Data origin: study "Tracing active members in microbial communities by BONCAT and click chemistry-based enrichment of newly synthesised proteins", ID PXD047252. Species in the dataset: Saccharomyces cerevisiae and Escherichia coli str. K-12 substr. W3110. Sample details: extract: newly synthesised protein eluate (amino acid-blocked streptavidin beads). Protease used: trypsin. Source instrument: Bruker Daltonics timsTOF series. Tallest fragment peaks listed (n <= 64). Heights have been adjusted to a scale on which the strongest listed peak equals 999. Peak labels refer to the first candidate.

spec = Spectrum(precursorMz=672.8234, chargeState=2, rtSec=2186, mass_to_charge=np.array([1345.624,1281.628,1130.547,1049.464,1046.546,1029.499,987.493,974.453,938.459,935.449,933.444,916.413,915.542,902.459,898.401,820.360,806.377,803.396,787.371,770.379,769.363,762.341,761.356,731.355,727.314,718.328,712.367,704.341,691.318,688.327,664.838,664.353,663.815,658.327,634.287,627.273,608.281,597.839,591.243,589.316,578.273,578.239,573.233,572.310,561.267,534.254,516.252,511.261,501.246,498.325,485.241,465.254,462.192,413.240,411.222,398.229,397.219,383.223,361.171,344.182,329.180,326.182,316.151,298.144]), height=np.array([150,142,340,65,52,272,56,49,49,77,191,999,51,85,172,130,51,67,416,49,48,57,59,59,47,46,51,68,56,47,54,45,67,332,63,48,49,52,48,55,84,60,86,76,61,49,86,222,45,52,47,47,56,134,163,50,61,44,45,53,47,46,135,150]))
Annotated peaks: 316.151 is b3+, 326.182 is y3+, 344.182 is internal TIE, 397.219 is y4+, 411.222 is b4-H2O+, 511.261 is y5+, 658.327 is y6+, 663.815 is precursor-H2O++, 769.363 is y7-H2O+, 787.371 is y7+, 898.401 is y8-H2O+, 916.413 is y8+, 1029.499 is y9+, 1130.547 is y10+
Top hit: DVTIEEFNAVAH
How sure: 99%
Next best: none in contention
Chemical formula: C59H89N15O21; Error: -2.6 ppm; Explained intensity: 50%; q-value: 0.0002; Protein match: Galactokinase (galK, P0A6T4); Protein positions: 244-255; Cleavage: one end was not made by the enzyme; Order taken from the database: D1-V2, V10-H12